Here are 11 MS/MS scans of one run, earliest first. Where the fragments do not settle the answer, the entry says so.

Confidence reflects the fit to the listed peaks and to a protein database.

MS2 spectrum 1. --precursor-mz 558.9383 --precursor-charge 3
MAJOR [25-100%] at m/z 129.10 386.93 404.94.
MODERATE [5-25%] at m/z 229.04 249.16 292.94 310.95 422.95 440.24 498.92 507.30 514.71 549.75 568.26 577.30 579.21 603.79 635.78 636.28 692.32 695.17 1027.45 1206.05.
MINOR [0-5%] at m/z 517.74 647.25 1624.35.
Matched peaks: y4 at 440.24, y10-CH4SO++ at 517.74, y10++ at 549.75, y5 at 577.30, y12-CH4SO++ at 603.79, y12++ at 635.78, y12++ iso1 at 636.28, y6 at 692.32, y9 at 1027.45
First choice: KYLATASTM[Oxidation]DHARHG (prob. 90%)
Mods: oxidation on M9
Mass error: -0.8 ppm
Protein: Myelin basic protein (MBP, P02686)

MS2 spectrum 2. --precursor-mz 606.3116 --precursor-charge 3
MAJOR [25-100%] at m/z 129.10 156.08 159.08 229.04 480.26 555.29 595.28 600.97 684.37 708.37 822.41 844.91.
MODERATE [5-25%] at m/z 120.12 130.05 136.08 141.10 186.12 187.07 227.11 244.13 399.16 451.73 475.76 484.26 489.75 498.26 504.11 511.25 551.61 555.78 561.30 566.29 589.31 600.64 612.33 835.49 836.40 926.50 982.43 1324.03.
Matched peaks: int. SA at 159.08, y4 at 480.26, b9-NH3++ at 489.75, b9++ at 498.26, b10++ at 555.29, y5 at 595.28, parent-NH3+++ at 600.64, parent-NH3+++ iso1 at 600.97, y6 at 708.37, y7 at 822.41, b8 at 835.49, y15-NH3++ at 836.40, y15++ at 844.91, y8 at 982.43
First choice: KHRVIGSGC[Carbamidomethyl]NLDSARF (prob. 90%)
Mods: carbamidomethylation on C9
Mass error: -1.8 ppm
Protein: L-lactate dehydrogenase B chain (LDHB, P07195)

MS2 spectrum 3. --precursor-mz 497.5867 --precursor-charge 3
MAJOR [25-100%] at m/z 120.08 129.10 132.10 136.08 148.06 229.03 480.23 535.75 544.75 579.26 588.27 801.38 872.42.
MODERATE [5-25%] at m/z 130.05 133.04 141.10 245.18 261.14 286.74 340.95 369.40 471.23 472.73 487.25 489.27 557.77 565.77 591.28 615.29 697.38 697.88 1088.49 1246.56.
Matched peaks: y1 at 132.10, y2 at 245.18, b9-H2O++ at 471.23, b9++ at 480.23, b10-H2O++ at 535.75, b10++ at 544.75, b11-H2O++ at 579.26, b11++ at 588.27, b7 at 801.38, b8 at 872.42, b10 at 1088.49, b12 at 1246.56
First choice: KRDTAGD[Carbamidomethyl]ASESALL (prob. 35%); else KRD[Carbamidomethyl]TAGDASESALL (prob. 30%)
The peaks do not settle the modification site.

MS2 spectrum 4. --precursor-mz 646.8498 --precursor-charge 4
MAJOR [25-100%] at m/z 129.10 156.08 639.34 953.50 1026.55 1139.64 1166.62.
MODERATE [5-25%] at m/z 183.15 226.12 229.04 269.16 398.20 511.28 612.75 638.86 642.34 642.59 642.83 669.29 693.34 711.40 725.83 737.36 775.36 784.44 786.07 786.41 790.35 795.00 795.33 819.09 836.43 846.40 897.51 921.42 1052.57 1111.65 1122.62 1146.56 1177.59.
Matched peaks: parent-NH3++++ at 642.34, parent-NH3++++ iso1 at 642.59, parent-NH3++++ iso2 at 642.83, y13++ at 737.36, y22+++ at 786.07, y23+++ at 819.09, y15++ at 836.43, y8 at 921.42, y10 at 1146.56
First choice: KVAAALETKVVPETPKDTRC[Carbamidomethyl]VEAA with an M+1 precursor (prob. 90%)
Mods: carbamidomethylation on C20
Protein: APC membrane recruitment protein 2 (AMER2, Q8N7J2)

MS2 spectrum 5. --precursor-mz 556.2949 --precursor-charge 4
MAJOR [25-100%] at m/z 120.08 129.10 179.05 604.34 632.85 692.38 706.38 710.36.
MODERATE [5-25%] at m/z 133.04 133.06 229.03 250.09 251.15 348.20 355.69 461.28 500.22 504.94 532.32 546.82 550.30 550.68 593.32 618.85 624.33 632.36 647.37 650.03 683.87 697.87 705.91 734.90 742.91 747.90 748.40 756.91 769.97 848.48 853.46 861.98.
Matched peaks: immonium F at 120.08, immonium C(cam) at 133.04, y1 at 179.05, y2 at 250.09, int. LH at 251.15, int. PLH at 348.20, y6++ at 355.69, int. PLHI at 461.28, y4 at 500.22, b14+++ at 504.94, int. PLHIA at 532.32, b10++ at 546.82, b11++ at 604.34, b12-NH3++ at 624.33, b12++ at 632.85, b13-NH3++ at 697.87, b13++ at 706.38, y6 at 710.36, b14-H2O++ at 747.90, b14-H2O++ iso1 at 748.40, b14++ at 756.91, b16-NH3++ at 853.46, b16++ at 861.98
First choice: KRANPNARALN[Deamidated]GFTPLHIAC[Carbamidomethyl] (prob. 85%)
Mods: deamidation on N11 and carbamidomethylation on C20
Mass error: -1.5 ppm
Protein: Ankyrin-2 (ANK2, Q01484)

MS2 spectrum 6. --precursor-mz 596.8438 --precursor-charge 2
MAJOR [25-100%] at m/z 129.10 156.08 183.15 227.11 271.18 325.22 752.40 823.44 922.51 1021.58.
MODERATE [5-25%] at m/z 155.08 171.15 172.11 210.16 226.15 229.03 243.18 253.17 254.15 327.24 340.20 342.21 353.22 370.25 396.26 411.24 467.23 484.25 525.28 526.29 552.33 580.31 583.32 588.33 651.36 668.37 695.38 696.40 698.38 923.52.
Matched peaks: y1 at 156.08, b1 at 172.11, y2 at 227.11, a2 at 243.18, b2-H2O at 253.17, b2-NH3 at 254.15, b2 at 271.18, y3 at 340.20, b3-NH3 at 353.22, b3 at 370.25, y4 at 411.24, y5 at 525.28, parent-NH3++ at 588.33, y7 at 695.38, y8 at 752.40, y9 at 823.44, y10 at 922.51, y11 at 1021.58
First choice: [Carbamyl]-KVVAGVANALAH (prob. 90%)
Mods: carbamylation on the N-terminus
Mass error: +0.5 ppm

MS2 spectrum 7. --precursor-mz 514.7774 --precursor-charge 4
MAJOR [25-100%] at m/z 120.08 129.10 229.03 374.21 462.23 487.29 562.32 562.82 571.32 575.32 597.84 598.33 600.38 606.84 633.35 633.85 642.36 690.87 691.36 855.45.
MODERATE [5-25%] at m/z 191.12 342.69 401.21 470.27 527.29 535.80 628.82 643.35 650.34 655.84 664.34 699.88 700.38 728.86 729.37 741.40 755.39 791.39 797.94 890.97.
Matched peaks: immonium F at 120.08, y3 at 374.21, b4 at 462.23, y4-NH3 at 470.27, y4 at 487.29, y9-NH3++ at 527.29, y9++ at 535.80, y10-H2O++ at 562.32, y10-NH3++ at 562.82, y10++ at 571.32, b5 at 575.32, y11-H2O++ at 597.84, y11-NH3++ at 598.33, y5 at 600.38, y11++ at 606.84, b12++ at 628.82, y12-H2O++ at 633.35, y12-NH3++ at 633.85, y12++ at 642.36, b13++ at 664.34, y13++ at 690.87, b14++ at 728.86, y14++ at 741.40, y15++ at 797.94, y16++ at 855.45, y17++ at 890.97
First choice: KFADLTD[Dehydrated]AAARNAELLRQA (prob. 35%); else KFADLT[Dehydrated]DAAARNAELLRQA (prob. 20%)
The peaks do not settle the modification site.

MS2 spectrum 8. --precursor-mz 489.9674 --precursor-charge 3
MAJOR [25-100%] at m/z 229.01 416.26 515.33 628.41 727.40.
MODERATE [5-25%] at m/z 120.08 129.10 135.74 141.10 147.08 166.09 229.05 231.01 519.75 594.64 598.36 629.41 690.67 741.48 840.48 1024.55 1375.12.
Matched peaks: y1 at 147.08, y3 at 416.26, y4 at 515.33, b5 at 598.36, y5 at 628.41, b6 at 727.40, b7 at 840.48
First choice: KVLE[Carbamidomethyl]AELLVLRQ (prob. 50%); else [Carbamidomethyl]-KVLEAELLVLRQ (prob. 15%)
The peaks do not settle the modification site.

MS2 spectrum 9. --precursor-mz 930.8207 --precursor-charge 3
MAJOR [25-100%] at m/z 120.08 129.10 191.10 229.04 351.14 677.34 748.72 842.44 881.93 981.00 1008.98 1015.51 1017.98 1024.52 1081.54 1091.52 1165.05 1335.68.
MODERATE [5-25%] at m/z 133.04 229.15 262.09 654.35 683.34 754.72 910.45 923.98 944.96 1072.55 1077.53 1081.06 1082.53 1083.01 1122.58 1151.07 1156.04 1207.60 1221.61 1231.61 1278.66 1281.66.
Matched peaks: immonium F at 120.08, y2 at 229.15, b14++ at 842.44, b15++ at 923.98, b16++ at 981.00, b17-H2O++ at 1015.51, b17++ at 1024.52, b18-NH3++ at 1072.55, b18++ at 1081.06, b19-H2O++ at 1122.58, b21++ at 1231.61
First choice: KIQFHNVKPEYLDAYNSLTEAVLP with an M+1 precursor (prob. 90%)
Mods: none
Protein: Protein NipSnap homolog 1 (NIPSNAP1, Q9BPW8)

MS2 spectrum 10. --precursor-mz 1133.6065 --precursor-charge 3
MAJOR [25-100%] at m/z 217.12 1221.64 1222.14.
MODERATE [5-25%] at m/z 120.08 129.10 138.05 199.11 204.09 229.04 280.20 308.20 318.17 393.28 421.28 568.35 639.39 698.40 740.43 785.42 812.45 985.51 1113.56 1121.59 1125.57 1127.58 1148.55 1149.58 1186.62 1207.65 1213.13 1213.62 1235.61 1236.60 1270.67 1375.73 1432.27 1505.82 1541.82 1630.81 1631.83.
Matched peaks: immonium F at 120.08, y2-H2O at 199.11, y2 at 217.12, int. PPI at 308.20, y3 at 318.17, int. PPII at 421.28, int. PPIIF at 568.35, int. PPIIFA at 639.39, b7 at 698.40, b8 at 785.42, b10 at 985.51, b22-NH3++ at 1113.56, parent-H2O+++ at 1127.58, b11 at 1148.55, b23++ at 1186.62, y23++ at 1207.65, b24-H2O++ at 1213.13, b24-NH3++ at 1213.62, b24++ at 1222.14, b12 at 1235.61, b25++ at 1270.67, b27++ at 1375.73, b28++ at 1432.27, b29++ at 1505.82, b16 at 1631.83
First choice: KLAGAWASEAYSPQ[Deamidated]GLKPVVSTEAPPIIFATPT (prob. 65%)

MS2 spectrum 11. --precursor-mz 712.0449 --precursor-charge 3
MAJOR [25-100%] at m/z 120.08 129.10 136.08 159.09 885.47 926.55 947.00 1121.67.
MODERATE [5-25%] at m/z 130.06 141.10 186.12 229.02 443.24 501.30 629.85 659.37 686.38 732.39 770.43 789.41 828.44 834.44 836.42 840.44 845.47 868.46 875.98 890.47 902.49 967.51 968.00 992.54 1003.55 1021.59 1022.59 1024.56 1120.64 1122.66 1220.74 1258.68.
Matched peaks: immonium F at 120.08, immonium W at 159.09, y8++ at 443.24, y4 at 501.30, y6 at 659.37, b6 at 732.39, b7-NH3 at 828.44, b7 at 845.47, y8-NH3 at 868.46, y8 at 885.47, b8 at 992.54
First choice: KEDLVFIFWAPESAPLK[Carbamidomethyl]S (prob. 35%)

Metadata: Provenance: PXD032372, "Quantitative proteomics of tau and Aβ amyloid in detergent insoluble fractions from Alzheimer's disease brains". The sample material stems from Homo sapiens. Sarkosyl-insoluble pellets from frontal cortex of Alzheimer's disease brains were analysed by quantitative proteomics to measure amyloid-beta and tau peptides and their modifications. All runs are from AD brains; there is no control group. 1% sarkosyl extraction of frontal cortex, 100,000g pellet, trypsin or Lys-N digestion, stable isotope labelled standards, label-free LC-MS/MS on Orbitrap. Experimental condition: material: frontal cortex; clinical group: Alzheimer's disease. For digestion, Lys-N was used. Note that the data were acquired on Orbitrap Eclipse with HCD fragmentation.